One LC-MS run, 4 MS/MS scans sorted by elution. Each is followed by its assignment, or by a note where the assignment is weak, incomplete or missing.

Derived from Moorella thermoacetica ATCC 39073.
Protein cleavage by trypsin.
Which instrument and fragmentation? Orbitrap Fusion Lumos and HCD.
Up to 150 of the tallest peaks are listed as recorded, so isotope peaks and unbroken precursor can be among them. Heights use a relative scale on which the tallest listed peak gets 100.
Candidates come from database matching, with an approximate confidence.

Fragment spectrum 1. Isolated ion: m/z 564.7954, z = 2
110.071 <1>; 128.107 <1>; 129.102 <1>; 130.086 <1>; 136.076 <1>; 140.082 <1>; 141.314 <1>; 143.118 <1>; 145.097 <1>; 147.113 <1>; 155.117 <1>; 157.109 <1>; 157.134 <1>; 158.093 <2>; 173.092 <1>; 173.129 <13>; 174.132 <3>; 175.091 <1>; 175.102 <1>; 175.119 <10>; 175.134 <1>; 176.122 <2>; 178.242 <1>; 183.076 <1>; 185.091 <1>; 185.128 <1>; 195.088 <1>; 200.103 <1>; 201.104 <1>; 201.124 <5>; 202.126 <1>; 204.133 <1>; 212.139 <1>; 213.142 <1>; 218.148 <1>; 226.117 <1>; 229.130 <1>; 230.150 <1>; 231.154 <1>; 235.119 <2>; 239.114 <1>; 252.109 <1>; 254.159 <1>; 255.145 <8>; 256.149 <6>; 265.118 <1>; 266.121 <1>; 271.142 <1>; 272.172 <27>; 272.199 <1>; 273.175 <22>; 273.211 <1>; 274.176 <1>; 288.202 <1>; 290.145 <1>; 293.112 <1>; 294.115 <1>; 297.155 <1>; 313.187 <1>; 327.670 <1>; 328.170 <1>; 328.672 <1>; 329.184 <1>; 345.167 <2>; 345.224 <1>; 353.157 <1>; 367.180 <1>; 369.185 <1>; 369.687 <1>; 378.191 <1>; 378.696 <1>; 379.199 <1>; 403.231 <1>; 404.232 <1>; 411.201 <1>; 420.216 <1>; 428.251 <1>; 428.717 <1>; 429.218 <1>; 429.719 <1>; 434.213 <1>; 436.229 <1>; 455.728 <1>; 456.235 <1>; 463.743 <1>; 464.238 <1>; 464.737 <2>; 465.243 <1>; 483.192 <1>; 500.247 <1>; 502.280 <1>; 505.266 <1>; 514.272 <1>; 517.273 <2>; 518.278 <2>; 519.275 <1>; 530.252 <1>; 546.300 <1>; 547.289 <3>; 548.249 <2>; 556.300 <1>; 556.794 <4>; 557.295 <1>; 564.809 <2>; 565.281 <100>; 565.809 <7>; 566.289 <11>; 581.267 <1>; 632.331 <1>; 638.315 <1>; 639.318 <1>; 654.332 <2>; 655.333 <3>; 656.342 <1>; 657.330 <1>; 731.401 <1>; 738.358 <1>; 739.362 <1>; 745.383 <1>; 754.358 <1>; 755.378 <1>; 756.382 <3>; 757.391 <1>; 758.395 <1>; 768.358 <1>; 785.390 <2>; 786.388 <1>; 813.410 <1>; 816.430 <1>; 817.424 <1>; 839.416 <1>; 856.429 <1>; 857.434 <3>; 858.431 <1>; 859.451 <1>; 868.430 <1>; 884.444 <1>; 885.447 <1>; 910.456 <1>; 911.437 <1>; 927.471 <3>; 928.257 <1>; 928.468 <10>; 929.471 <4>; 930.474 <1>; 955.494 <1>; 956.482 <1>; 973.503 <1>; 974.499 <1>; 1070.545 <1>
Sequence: TVATTHNLDR selected as M+1
Probability correct: 99%
Elemental formula: C46H78N16O17
Measured neutral mass: 1127.576 Da (M+1 peak)
Peak annotations: 110.07: Imm-H | 157.11: y1-H2O | 158.09: y1-NH3 | 173.13: a2 | 174.13: a2 13C | 175.12: y1 | 176.12: y1 13C | 201.12: b2 | 202.13: b2 13C | 290.15: y2 | 297.16: b6-H2O^2 | 327.67: y5^2 | 328.17: y5^2 13C | 328.67: y5^2 13C2 | 353.16: internal THN | 369.19: y6-H2O^2 | 369.69: y6-H2O^2 13C | 378.19: y6^2 | 378.70: y6^2 13C | 379.20: y6^2 13C2 | 403.23: y3 | 411.20: internal ATTH | 428.72: y7^2 | 429.22: y7^2 13C | 429.72: y7^2 13C2 | 455.73: y8-NH3^2 | 464.24: y8^2 | 464.74: y8^2 13C | 465.24: y8^2 13C2 | 500.25: y4-NH3 | 517.27: y4 | 518.28: y4 13C | 654.33: y5 | 655.33: y5 13C | 656.34: y5 13C2 | 738.36: y6-NH3 | 739.36: y6-NH3 13C | 755.38: y6 | 756.38: y6 13C | 757.39: y6 13C2 | 758.40: y6 13C3 | 856.43: y7 | 857.43: y7 13C | 858.43: y7 13C2 | 927.47: y8 | 928.47: y8 13C | 929.47: y8 13C2 | 930.47: y8 13C3

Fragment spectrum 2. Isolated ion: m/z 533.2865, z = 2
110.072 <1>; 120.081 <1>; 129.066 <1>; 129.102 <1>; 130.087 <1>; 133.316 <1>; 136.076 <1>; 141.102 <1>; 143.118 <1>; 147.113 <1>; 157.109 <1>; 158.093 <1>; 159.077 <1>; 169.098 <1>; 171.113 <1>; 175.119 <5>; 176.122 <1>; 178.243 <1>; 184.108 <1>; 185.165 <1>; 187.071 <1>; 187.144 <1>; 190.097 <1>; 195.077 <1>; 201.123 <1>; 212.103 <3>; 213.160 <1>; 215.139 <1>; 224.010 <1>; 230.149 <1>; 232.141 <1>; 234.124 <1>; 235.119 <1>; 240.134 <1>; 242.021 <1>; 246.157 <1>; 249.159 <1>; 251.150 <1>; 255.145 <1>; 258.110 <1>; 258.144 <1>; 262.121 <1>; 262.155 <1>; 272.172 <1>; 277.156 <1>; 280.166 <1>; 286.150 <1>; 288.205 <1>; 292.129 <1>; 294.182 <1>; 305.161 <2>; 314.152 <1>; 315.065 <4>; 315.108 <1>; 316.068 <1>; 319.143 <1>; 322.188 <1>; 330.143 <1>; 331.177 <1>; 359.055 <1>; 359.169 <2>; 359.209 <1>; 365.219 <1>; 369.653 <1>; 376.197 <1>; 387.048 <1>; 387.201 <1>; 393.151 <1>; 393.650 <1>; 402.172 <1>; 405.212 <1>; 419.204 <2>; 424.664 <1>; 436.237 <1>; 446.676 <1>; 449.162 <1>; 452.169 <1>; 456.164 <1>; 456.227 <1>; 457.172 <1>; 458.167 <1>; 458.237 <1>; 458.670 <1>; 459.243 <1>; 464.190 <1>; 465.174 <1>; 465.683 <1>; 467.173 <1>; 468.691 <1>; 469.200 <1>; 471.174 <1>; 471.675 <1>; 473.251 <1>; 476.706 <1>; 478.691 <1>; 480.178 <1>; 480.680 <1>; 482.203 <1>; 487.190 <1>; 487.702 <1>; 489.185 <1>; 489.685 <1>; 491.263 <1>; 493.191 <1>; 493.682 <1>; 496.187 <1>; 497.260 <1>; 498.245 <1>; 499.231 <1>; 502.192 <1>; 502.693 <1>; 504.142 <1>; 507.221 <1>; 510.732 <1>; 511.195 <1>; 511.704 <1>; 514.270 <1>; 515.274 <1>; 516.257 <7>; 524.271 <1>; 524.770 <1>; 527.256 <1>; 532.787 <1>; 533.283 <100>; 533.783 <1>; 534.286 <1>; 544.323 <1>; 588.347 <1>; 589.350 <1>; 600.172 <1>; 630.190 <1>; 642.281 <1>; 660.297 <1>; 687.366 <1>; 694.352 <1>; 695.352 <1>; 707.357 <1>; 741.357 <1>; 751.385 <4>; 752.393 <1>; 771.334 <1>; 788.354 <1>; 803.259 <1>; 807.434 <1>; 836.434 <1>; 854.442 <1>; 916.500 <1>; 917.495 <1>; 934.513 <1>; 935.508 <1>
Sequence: ERTAERFR selected as M+1
Probability correct: 95%
Elemental formula: C44H73N17O14
Measured neutral mass: 1064.558 Da (M+1 peak)
Peak annotations: 120.08: Imm-F | 157.11: y1-H2O | 158.09: y1-NH3 | 175.12: y1 | 176.12: y1 13C | 286.15: b2 | 305.16: y2-NH3 | 322.19: y2 | 331.18: y5-NH3^2 | 387.20: b3 | 458.24: b4 | 459.24: b4 13C | 524.27: parent-NH3^2 | 524.77: parent-NH3^2 13C | 532.79: parent^2

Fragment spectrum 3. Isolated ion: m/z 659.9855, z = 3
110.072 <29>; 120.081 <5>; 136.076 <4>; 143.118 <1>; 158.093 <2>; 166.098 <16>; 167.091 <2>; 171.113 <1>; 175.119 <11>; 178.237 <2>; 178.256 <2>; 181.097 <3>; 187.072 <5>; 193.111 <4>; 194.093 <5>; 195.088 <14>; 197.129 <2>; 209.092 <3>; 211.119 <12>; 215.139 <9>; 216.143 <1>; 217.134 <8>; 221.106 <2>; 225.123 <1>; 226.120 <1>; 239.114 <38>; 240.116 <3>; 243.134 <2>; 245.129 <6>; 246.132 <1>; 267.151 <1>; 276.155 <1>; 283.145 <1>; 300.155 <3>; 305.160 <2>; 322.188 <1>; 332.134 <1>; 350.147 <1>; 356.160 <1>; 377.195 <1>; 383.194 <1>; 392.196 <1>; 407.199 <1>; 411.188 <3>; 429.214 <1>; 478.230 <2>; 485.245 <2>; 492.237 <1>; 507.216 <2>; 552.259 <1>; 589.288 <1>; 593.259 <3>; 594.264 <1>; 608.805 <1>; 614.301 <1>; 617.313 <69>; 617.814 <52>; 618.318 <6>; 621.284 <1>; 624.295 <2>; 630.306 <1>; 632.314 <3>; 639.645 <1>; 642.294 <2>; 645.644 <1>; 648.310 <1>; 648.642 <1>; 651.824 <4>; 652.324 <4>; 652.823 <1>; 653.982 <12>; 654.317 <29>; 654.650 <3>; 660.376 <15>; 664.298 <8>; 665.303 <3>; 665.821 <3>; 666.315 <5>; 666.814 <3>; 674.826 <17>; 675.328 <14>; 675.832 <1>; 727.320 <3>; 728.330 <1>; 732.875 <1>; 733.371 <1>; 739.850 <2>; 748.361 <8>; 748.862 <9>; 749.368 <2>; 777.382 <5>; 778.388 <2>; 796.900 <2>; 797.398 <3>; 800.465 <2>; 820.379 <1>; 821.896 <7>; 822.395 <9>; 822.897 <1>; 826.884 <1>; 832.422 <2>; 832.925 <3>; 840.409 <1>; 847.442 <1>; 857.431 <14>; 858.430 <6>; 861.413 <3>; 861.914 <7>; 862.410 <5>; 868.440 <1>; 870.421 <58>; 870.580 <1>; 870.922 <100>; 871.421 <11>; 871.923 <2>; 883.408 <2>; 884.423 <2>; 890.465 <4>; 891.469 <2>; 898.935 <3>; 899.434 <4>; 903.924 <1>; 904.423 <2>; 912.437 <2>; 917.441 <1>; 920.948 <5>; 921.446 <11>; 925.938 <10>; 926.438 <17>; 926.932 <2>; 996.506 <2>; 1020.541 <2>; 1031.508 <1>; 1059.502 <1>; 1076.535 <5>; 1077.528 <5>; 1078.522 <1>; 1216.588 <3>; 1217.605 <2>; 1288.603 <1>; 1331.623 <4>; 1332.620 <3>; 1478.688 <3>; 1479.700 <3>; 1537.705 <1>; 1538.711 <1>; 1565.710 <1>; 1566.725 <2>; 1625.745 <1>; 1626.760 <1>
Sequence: HTPFFN[Deamidated]GYRPQFYFR
Probability correct: 90%
Elemental formula: C97H124N24O22
Mass error: +1.2 ppm
Measured neutral mass: 1976.935 Da
Peak annotations: 110.07: Imm-H | 120.08: Imm-F | 136.08: Imm-Y | 158.09: y1-NH3 | 175.12: y1 | 211.12: a2 | 217.13: internal PF-CO | 221.11: b2-H2O | 226.12: internal PQ | 239.11: b2 | 240.12: b2 13C | 245.13: internal PF | 246.13: internal PF 13C | 305.16: y2-NH3 | 322.19: y2 | 377.20: internal GYR | 392.20: internal PFF | 552.26: b9-H2O^2 | 608.81: y9-NH3^2 | 614.30: y14^3 | 617.31: y9^2 | 617.81: y9^2 13C | 618.32: y9^2 13C2 | 630.31: b5 | 632.31: y4 | 653.98: parent-H2O^3 | 654.32: parent-NH3^3 | 654.65: parent-NH3^3 13C | 666.32: y10-NH3^2 | 666.81: y10-NH3^2 13C | 674.83: y10^2 | 675.33: y10^2 13C | 675.83: y10^2 13C2 | 727.32: b6-H2O | 728.33: b6-H2O 13C | 739.85: y11-NH3^2 | 748.36: y11^2 | 748.86: y11^2 13C | 749.37: y11^2 13C2 | 820.38: b13-NH3^2 | 821.90: y12^2 | 822.40: y12^2 13C | 822.90: y12^2 13C2 | 840.41: y6-NH3 | 857.43: y6 | 858.43: y6 13C | 861.91: y13-NH3^2 | 862.41: y13-NH3^2 13C | 870.42: y13^2 | 870.92: y13^2 13C | 871.42: y13^2 13C2 | 871.92: y13^2 13C3 | 912.44: y14-NH3^2 | 920.95: y14^2 | 921.45: y14^2 13C | 996.51: y7-NH3 | 1216.59: y9-NH3 | 1331.62: y10-NH3 | 1332.62: y10-NH3 13C | 1478.69: y11-NH3 | 1479.70: y11-NH3 13C | 1625.75: y12-NH3 | 1626.76: y12-NH3 13C

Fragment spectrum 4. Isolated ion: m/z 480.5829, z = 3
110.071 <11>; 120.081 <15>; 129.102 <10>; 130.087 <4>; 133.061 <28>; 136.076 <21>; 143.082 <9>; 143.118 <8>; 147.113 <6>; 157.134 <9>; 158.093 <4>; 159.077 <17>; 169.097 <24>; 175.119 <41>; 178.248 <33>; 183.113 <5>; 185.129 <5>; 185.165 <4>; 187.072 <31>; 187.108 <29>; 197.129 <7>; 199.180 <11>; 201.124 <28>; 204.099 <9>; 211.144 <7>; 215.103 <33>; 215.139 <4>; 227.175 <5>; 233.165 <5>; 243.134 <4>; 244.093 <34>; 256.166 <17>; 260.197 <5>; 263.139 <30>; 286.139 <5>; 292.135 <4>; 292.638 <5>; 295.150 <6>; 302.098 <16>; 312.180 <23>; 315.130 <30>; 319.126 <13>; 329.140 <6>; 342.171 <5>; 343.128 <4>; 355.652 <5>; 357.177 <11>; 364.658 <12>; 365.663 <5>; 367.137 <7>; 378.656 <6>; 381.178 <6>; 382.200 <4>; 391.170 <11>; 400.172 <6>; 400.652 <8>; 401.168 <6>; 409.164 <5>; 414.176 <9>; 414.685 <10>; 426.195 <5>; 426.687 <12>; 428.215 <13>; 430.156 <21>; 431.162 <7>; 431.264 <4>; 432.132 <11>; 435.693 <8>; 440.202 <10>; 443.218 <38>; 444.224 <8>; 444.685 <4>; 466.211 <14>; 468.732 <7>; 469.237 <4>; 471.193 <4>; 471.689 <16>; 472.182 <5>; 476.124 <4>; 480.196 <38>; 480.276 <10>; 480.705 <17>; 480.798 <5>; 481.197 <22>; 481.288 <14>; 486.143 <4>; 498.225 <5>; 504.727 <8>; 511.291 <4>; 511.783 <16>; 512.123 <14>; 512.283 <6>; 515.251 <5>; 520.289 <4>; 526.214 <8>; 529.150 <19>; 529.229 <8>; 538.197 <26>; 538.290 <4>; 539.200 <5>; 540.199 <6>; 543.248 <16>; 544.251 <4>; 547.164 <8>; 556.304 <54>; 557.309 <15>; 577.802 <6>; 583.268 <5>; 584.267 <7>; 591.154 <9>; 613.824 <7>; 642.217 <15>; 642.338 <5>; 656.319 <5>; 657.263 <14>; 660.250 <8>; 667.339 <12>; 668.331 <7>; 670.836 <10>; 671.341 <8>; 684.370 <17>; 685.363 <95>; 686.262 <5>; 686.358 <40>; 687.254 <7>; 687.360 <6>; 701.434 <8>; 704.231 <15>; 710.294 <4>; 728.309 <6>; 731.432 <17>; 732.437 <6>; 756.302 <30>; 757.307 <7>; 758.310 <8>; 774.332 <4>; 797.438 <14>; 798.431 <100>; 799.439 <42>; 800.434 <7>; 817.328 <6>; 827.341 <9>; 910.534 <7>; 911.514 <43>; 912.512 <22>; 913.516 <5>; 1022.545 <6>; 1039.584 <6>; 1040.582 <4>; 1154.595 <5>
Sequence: VDADQLIQ[Deamidated]LMHR
Probability correct: 60%
Runners-up: VDADQ[Deamidated]LIQLMHR - 5%
The fragments leave the site open.
Measured neutral mass: 1438.727 Da
Peak annotations (first sequence): 110.07: Imm-H | 158.09: y1-NH3 | 175.12: y1 | 187.11: a2 | 215.10: b2 | 286.14: b3 | 295.15: y2-NH3 | 302.10: internal DAD | 312.18: y2 | 315.13: internal ADQ | 357.18: internal DQL | 401.17: b4 | 426.20: y3-NH3 | 428.22: internal ADQL | 430.16: internal DADQ | 431.16: internal DADQ 13C | 443.22: y3 | 444.22: y3 13C | 511.78: y8-NH3^2 | 512.28: y8-NH3^2 13C | 520.29: y8^2 | 529.23: b5 | 538.29: y4-H2O | 556.30: y4 | 557.31: y4 13C | 577.80: y9^2 | 670.84: y11^2 | 671.34: y11^2 13C | 798.43: y6 | 799.44: y6 13C | 911.51: y7 | 912.51: y7 13C | 913.52: y7 13C2 | 1022.55: y8-NH3 | 1154.60: y9